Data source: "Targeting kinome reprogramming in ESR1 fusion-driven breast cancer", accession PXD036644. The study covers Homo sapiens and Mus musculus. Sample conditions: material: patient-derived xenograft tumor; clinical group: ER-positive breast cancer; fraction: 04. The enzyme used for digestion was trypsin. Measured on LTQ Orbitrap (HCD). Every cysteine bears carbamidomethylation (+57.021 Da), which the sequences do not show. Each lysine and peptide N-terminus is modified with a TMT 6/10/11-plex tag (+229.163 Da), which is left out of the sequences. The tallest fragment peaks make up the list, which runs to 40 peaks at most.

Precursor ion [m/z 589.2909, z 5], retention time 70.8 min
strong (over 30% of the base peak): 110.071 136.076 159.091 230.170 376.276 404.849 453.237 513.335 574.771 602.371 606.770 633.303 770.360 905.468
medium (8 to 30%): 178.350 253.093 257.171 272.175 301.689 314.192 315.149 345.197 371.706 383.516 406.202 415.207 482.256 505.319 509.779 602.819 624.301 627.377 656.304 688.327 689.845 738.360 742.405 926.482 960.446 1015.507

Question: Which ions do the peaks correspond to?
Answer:
m/z 376.276: y1 +K
m/z 513.335: y2 +H
m/z 257.171: y2^2+
m/z 627.377: y3 +N
m/z 314.192: y3^2+
m/z 742.405: y4 +D
m/z 371.706: y4^2+
m/z 905.468: y5 +Y
m/z 453.237: y5^2+
m/z 509.779: y6^2+ +L
m/z 602.819: y7^2+ +W
m/z 345.197: b1 +D
m/z 482.256: b2 +H
m/z 315.149: b3^2+ +M[Oxidation]
m/z 415.207: b5^2+ +VT
m/z 960.446: b6 +M
m/z 606.770: b8^2+ +HD
m/z 404.849: b8^3+
m/z 656.304: b9^2+ +V
m/z 770.360: b11^2+ +LD
m/z 406.202: b5-H2O^2+
m/z 253.093: int HD
m/z 110.071: immonium H
m/z 136.076: immonium Y
m/z 159.091: immonium W
m/z 230.170: intact tag

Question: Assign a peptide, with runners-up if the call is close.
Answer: DHM[Oxidation]VTMHDVLDAQWLYDNHK
Confidence: high